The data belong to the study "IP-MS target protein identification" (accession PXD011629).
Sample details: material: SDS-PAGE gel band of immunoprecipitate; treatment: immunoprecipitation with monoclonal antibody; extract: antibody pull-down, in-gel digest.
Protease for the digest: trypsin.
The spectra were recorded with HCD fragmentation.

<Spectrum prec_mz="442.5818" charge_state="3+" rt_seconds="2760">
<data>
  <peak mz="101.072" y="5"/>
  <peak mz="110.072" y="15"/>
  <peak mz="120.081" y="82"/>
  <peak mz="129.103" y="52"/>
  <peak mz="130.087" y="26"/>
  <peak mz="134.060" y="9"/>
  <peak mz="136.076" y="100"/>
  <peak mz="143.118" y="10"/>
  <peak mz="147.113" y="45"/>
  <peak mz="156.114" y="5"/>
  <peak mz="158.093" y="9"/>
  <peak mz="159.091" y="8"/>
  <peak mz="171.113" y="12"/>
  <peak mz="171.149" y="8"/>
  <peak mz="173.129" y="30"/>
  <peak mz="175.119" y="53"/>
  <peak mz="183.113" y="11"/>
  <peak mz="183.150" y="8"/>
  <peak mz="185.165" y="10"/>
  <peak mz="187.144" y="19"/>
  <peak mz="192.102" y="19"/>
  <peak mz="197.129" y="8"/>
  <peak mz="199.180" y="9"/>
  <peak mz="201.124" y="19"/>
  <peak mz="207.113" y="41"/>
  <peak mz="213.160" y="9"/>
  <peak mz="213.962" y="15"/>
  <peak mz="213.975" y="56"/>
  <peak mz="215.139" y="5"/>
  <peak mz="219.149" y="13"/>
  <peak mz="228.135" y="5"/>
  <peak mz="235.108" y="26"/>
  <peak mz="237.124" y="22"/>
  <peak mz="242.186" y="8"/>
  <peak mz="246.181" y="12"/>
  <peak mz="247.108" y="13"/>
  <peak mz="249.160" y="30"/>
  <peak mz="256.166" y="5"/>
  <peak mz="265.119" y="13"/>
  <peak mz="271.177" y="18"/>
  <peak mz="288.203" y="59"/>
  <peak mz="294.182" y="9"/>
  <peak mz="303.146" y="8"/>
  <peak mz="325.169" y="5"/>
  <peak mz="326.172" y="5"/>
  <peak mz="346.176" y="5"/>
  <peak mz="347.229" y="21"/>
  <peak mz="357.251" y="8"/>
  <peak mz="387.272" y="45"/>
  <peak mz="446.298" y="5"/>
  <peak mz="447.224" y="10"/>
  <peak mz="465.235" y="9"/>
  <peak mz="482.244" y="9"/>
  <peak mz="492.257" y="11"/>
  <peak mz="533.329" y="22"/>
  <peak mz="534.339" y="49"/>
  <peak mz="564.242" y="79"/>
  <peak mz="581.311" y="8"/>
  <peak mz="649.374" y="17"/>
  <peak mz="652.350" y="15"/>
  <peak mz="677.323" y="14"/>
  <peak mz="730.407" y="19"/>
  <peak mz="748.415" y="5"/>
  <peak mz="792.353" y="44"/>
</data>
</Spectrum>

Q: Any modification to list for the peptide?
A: None.

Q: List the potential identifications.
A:
- YTVTLGGTSVTVK (very high)

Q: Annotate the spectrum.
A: 129.103 is y1-H2O | 130.087 is y1-NH3 | 136.076 is immonium Y | 147.113 is y1 | 215.139 is y4-NH3^2 | 228.135 is internal LGG | 237.124 is a2 | 246.181 is y2 | 247.108 is b2-H2O | 265.119 is b2 | 346.176 is b3-H2O | 347.229 is y3 | 446.298 is y4 | 447.224 is b4-H2O | 465.235 is b4 | 533.329 is y5 | 730.407 is y8-H2O | 748.415 is y8

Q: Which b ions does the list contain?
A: b2 and b4.